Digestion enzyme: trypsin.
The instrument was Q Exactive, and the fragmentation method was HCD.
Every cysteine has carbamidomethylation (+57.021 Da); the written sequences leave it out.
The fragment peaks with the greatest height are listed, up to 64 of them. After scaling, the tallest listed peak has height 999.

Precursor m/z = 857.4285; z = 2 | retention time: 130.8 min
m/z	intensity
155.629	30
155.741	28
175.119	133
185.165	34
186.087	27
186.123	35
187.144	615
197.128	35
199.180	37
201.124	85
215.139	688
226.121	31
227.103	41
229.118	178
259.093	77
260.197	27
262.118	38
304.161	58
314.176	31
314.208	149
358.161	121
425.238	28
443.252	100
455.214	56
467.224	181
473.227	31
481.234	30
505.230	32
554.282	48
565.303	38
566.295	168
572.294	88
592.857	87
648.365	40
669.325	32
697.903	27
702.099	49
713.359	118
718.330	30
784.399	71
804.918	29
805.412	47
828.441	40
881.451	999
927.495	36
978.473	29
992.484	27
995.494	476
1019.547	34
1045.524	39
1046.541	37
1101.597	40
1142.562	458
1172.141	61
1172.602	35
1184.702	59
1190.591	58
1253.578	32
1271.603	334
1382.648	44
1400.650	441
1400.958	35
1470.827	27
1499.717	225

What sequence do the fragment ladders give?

Taking the precursor at m/z 857.4285 with its charge of 2+, we get a neutral mass of 1712.842 Da.

y ions in order from the C-terminus, measured from water plus a proton (19.018):
y1 175.119: +156.101 = R
y2 304.161: +129.042 = E
y3 467.224: +163.063 = Y
y4 566.295: +99.071 = V
y5 713.359: +147.064 = F
y6 784.399: +71.040 = A
y7 881.451: +97.052 = P
y8 995.494: +114.043 = N
y9 1142.562: +147.068 = F
y10 1271.603: +129.041 = E
y11 1400.650: +129.047 = E
y12 1499.717: +99.067 = V
Whole peptide (MH+) minus the last y ion: 214.13 = a gap, perhaps L/I + T

Reading the b ions from the N-terminus, with a proton (1.007) as the start:
b2 215.139: +214.132 = a gap, perhaps L/I + T
b3 314.208: +99.069 = V
b4 443.252: +129.044 = E
b5 572.294: +129.042 = E

Sequence with mass gaps: (214.132 Da)VEEFNPAFVYER.

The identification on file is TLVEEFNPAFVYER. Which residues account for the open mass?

TL accounts for the 214.132 gap (calc. 214.132).
The whole peptide comes to 1712.841 Da, against 1712.842 measured.

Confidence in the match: high, 99%
Labelled peaks: y1 175.119, y2 304.161, y3 467.224, y4 566.295, y5 713.359, y6 784.399, y7 881.451, y8 995.494, y9 1142.562, y10 1271.603, y11 1400.650, y12 1499.717, b2 215.139, b3 314.208, b4 443.252, b5 572.294, y8-NH3 978.473, y11-H2O 1382.648, b2-H2O 197.128, b4-H2O 425.238, b5-H2O 554.282, a2 187.144, VE-CO internal 201.124, VE internal 229.118, EE internal 259.093, FN internal 262.118, VEE internal 358.161, VEEF internal 505.230